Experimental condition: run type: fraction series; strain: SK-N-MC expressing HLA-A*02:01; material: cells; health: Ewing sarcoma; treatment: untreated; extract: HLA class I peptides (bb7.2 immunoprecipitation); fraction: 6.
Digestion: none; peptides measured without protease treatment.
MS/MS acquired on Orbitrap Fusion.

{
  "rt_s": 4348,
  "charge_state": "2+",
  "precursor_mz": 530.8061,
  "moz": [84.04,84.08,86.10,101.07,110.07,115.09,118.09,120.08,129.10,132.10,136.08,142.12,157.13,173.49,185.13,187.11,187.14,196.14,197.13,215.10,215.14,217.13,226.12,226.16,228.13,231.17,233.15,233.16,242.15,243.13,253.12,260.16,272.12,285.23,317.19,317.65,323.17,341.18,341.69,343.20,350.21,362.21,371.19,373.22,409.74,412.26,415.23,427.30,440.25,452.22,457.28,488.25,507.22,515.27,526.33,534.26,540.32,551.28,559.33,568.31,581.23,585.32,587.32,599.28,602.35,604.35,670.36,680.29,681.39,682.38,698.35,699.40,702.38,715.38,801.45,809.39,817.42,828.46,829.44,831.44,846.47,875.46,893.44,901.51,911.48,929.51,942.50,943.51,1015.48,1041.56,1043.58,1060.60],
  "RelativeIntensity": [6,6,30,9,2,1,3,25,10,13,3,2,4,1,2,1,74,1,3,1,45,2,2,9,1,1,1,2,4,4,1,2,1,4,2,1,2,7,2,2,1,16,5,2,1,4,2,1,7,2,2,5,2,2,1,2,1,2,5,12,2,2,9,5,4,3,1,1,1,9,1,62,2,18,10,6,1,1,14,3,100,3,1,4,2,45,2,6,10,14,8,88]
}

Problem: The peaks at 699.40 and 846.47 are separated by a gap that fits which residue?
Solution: Measured gap 147.07 versus residue mass 147.07: a match to phenylalanine (F).

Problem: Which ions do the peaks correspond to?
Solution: y1 132.10, y2 260.16, y5 602.35, y6 699.40, y6++ 350.21, y7 846.47, b2 215.14, b3 362.21, b6 702.38, b7 801.45, b8 929.51, y2-H2O 242.15, y2-NH3 243.13, y5-NH3 585.32, y6-H2O 681.39, y6-NH3 682.38, y6-NH3++ 341.69, y7-H2O 828.46, y7-NH3++ 415.23, b2-H2O 197.13, a2 187.14, a8 901.51, precursor 1060.60, internal DV-CO 187.11, internal DV 215.10, internal PK 226.16, internal VQ 228.13, internal PKD 341.18, internal KDV 343.20, internal FPK 373.22, internal PKDV 440.25, internal FPKD 488.25, internal PKDVQ 568.31, imm Q-NH3 84.04, imm K-NH3 84.08, imm L/I 86.10, imm Q 101.07, imm F 120.08

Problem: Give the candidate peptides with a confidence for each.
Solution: TLFPKDVQL (confidence 99%)